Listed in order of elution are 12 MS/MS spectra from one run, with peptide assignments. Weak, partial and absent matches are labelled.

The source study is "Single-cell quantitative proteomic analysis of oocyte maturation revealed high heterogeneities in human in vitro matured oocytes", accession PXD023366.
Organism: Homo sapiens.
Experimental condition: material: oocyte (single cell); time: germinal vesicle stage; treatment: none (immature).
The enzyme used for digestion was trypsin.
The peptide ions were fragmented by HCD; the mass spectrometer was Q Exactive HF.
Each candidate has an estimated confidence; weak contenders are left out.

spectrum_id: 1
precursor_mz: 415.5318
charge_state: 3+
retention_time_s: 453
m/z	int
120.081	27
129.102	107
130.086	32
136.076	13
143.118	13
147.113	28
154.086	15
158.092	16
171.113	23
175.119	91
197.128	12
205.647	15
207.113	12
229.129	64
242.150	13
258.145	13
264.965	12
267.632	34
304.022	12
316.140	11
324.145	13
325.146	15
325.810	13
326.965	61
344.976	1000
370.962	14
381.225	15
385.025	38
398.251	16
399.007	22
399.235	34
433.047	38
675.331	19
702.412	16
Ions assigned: 147.113 y1 +K, 324.145 b2 +HW, 325.146 b5^2 +THS, 129.102 y1-H2O, 130.086 y1-NH3, 258.145 y2-NH3, 316.140 b5-H2O^2, 120.081 immonium F
Candidate: HWTHSFSSQK [likely]

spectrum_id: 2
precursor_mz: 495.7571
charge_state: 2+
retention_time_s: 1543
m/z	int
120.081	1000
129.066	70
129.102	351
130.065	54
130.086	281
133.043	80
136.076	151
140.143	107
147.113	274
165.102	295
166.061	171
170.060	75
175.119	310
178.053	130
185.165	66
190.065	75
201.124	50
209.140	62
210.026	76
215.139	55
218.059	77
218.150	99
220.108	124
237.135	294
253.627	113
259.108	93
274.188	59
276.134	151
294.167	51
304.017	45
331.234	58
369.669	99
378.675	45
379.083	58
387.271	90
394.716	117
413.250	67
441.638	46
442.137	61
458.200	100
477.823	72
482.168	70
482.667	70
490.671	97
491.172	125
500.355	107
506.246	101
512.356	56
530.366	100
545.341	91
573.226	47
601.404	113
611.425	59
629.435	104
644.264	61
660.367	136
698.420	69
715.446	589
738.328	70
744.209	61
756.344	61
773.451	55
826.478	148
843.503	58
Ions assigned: 175.119 y1 +R, 274.188 y2 +V, 545.341 y5 +ITG, 660.367 y6 +D, 773.451 y7 +I, 218.059 b2 +NC, 190.065 a2
Candidate: NCIDITGVR [likely]

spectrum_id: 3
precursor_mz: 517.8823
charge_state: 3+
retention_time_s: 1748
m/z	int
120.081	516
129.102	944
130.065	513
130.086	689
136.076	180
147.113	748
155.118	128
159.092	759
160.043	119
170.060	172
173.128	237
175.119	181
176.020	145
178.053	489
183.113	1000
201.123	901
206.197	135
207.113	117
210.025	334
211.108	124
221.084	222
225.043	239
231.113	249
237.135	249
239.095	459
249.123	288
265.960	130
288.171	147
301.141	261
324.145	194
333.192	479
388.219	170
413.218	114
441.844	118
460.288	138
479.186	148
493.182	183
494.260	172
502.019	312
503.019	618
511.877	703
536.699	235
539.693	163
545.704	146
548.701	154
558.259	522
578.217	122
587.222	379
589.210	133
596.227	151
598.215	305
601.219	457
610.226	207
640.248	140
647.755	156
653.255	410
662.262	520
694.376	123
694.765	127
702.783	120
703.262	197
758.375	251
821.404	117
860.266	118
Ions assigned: 147.113 y1 +K, 333.192 y2 +W, 662.262 y11^2, 441.844 y11^3, 129.102 y1-H2O, 130.086 y1-NH3, 536.699 y9-NH3^2, 610.226 y10-NH3^2, 653.255 y11-H2O^2, 702.783 y12-H2O^2, 211.108 b2-H2O, 201.123 a2, 511.877 precursor-H2O^3, 120.081 immonium F, 159.092 immonium W
Candidate: EVSFQSTGESEWK with a calcium ion in place of two protons (+37.947 Da) (unlocalised) [possible]

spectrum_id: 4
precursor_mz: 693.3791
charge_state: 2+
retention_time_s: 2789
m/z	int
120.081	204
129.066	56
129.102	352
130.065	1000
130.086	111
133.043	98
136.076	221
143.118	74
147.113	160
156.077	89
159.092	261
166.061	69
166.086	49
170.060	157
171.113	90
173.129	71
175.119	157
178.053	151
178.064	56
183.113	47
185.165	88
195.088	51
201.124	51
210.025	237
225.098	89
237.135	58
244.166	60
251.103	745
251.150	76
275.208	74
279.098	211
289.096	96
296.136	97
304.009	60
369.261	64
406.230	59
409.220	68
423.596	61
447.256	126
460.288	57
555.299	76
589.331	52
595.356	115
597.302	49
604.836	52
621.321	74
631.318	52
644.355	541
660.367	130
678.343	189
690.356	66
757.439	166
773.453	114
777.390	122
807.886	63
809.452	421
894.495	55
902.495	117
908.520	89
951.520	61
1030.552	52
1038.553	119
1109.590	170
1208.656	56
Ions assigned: 175.119 y1 +R, 460.288 y4 +VVS, 589.331 y5 +E, 660.367 y6 +A, 773.453 y7 +L, 902.495 y8 +E, 1030.552 y9 +Q, 171.113 b2 +GL, 143.118 a2
Candidate: GLANQELAEVVSR [probable]

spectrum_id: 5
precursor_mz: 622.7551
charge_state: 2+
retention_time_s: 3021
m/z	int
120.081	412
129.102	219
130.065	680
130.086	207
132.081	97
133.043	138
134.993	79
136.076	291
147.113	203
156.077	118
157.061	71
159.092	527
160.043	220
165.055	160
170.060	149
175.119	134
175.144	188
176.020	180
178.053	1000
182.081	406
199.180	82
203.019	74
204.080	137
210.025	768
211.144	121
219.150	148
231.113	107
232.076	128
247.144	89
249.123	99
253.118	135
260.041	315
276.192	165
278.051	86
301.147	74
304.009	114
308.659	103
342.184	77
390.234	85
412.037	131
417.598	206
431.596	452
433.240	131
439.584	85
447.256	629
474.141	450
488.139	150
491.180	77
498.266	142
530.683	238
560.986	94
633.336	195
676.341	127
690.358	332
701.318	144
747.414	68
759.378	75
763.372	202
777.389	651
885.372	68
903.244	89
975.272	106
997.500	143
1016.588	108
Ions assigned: 182.081 y1 +Y, 253.118 y2 +A, 491.180 b4, 701.318 b6 +PL, 133.043 immonium C(cam), 136.076 immonium Y
Candidate: MTEEPLMC(cam)AY [likely]

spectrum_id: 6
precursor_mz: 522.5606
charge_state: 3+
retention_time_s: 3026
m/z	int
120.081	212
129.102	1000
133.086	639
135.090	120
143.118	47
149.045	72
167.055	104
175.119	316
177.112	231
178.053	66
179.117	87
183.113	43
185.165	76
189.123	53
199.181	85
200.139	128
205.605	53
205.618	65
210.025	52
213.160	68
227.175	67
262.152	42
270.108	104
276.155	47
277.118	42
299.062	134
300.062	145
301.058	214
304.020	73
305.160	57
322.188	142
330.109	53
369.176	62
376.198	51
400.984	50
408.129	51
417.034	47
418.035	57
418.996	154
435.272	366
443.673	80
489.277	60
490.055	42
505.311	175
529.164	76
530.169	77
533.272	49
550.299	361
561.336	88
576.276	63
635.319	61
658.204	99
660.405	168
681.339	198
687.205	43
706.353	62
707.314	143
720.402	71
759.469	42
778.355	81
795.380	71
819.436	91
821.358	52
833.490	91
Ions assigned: 175.119 y1 +R, 322.188 y2 +F, 435.272 y3 +L, 550.299 y4 +D, 681.339 y5 +M, 795.380 y6 +N, 200.139 b2 +AK, 529.164 b4 +FE(fe), 658.204 b5 +E, 305.160 y2-NH3, 533.272 y4-NH3, 778.355 y6-NH3, 183.113 b2-NH3, 120.081 immonium F
Candidate: AKFEELNMDLFR with an iron(III) ion in place of three protons (+52.911 Da); the site is not settled [probable]

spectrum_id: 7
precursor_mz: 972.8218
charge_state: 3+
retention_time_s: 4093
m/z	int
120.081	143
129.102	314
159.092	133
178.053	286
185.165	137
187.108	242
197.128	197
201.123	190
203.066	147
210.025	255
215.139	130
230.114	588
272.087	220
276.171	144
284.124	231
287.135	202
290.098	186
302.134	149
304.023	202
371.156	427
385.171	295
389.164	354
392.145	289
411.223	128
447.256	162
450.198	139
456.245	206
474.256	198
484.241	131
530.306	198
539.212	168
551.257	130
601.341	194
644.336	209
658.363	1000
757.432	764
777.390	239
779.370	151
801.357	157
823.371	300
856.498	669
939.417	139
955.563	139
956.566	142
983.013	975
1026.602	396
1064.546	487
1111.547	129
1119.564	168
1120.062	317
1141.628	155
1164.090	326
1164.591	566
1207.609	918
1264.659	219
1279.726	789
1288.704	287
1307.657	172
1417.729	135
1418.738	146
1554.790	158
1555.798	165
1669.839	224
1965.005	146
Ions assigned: 530.306 y6, 601.341 y7 +A, 658.363 y8 +G, 757.432 y9 +V, 856.498 y10 +V, 955.563 y11 +V, 1026.602 y12 +A, 1141.628 y13 +D, 1288.704 y14 +F, 1417.729 y15 +E, 1554.790 y16 +H, 1669.839 y17 +D, 1965.005 y20 +PVV, 983.013 y20^2, 1064.546 y21^2 +Y, 1164.090 y23^2 +AQ, 1207.609 y24^2 +S, 1307.657 y26^2 +SI, 187.108 b2 +VS, 302.134 b3 +D, 389.164 b4 +S, 1119.564 y22-H2O^2, 1120.062 y22-NH3^2, 284.124 b3-H2O, 371.156 b4-H2O, 484.241 b5-H2O, 197.128 internal PV, 201.123 internal SI, 203.066 internal SD, 272.087 internal SDS-H2O, 287.135 internal SAQ, 290.098 internal SDS, 392.145 internal EFD, 411.223 internal PVVD, 450.198 internal SAQY, 120.081 immonium F, 956.566 y11 isotope, 1164.591 y23^2 isotope, 1418.738 y15 isotope, 1555.798 y16 isotope
Candidate: VSDSISAQYPVVDHEFDAVVVGAGGAGLR isolated at M+1 [probable]

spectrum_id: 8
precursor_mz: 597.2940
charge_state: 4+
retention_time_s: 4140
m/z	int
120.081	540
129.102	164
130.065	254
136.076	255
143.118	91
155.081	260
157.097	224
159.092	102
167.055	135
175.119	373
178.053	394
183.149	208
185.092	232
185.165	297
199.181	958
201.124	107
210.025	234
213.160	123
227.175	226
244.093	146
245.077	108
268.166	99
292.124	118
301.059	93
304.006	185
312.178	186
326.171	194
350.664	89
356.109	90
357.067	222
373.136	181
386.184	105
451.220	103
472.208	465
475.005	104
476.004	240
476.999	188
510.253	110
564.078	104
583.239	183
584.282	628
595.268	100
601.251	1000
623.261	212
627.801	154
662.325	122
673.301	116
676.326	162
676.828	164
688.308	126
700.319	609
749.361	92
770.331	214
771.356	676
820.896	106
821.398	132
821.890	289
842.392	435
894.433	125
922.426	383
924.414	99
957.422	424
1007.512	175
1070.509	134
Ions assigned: no ion series assigned
Candidate: no peptide assigned

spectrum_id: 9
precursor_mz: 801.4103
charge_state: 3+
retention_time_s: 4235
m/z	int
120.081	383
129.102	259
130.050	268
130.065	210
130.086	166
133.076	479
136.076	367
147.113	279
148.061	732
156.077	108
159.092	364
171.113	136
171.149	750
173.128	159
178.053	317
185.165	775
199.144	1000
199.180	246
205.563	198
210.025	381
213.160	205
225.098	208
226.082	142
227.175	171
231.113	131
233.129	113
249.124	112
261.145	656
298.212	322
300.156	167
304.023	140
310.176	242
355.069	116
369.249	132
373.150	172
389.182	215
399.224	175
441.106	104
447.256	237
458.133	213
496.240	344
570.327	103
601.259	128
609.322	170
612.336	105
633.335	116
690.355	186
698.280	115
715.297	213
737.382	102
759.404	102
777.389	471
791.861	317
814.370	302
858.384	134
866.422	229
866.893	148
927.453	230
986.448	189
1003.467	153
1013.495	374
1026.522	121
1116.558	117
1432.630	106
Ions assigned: 148.061 y1 +E, 261.145 y2 +I, 199.144 b2 +VV, 298.212 b3 +V, 369.249 b4 +A, 612.336 b6 +EN, 759.404 b7 +F, 1003.467 b9 +DE, 1116.558 b10 +I, 130.050 y1-H2O, 986.448 b9-NH3, 171.149 a2, 300.156 internal VAE, 399.224 internal VVAE, 120.081 immonium F
Candidate: VVVAENFDEIVNNENKDVLIE [probable]

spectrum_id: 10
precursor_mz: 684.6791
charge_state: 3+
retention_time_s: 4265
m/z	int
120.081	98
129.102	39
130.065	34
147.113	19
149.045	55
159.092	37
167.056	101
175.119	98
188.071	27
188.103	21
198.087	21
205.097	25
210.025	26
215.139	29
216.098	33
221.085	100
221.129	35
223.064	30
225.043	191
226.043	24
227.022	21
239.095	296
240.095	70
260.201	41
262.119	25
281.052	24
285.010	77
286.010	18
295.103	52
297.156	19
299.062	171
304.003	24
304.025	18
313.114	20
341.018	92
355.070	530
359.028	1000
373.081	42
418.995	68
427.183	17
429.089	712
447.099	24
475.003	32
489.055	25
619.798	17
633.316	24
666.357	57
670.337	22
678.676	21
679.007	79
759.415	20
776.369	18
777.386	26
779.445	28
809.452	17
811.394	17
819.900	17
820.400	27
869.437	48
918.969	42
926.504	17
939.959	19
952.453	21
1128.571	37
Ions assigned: no ion series assigned
Candidate: unassigned

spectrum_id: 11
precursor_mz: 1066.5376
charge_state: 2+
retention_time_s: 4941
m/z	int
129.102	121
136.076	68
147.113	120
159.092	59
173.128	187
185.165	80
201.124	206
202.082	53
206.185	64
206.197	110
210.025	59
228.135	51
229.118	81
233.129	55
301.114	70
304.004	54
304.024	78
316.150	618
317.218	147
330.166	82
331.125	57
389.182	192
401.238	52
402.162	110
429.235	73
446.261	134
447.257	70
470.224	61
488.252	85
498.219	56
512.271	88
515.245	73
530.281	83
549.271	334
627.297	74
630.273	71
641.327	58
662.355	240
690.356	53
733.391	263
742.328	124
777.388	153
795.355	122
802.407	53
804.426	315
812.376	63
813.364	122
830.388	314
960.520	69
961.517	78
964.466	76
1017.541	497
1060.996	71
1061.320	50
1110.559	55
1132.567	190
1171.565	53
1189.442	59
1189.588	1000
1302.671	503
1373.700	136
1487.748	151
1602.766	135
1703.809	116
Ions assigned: 147.113 y1 +K, 317.218 y3 +GL, 446.261 y4 +E, 549.271 y5 +C, 662.355 y6 +L, 733.391 y7 +A, 804.426 y8 +A, 960.520 y10 +GV, 1017.541 y11 +G, 1132.567 y12 +D, 1189.588 y13 +G, 1302.671 y14 +L, 1373.700 y15 +A, 1487.748 y16 +N, 1602.766 y17 +D, 201.124 b2 +SL, 316.150 b3 +D, 429.235 b4 +L, 530.281 b5 +T, 830.388 b8 +DNA, 129.102 y1-H2O, 512.271 b5-H2O, 627.297 b6-H2O, 742.328 b7-NH3, 812.376 b8-H2O, 813.364 b8-NH3, 173.128 a2, 401.238 a4, 228.135 internal GVA, 229.118 internal LD, 301.114 internal DNA, 330.166 internal DLT, 331.125 internal TDN, 402.162 internal TDNA, 961.517 y10 isotope
Candidate: SLDLTDNALGDGGVAALCEGLK [confident]

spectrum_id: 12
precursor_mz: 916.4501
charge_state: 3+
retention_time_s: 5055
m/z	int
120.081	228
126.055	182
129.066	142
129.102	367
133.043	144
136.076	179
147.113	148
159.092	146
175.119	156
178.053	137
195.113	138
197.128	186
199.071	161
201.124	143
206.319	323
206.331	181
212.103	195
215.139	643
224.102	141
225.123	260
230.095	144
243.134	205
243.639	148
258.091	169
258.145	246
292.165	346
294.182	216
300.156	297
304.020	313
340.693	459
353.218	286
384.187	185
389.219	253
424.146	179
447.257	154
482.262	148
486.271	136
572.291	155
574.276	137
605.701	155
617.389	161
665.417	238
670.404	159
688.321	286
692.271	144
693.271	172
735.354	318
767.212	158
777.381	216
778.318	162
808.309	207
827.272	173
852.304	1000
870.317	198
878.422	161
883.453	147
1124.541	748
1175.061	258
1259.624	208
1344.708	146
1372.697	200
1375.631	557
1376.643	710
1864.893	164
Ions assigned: no ion series assigned
Candidate: no peptide assigned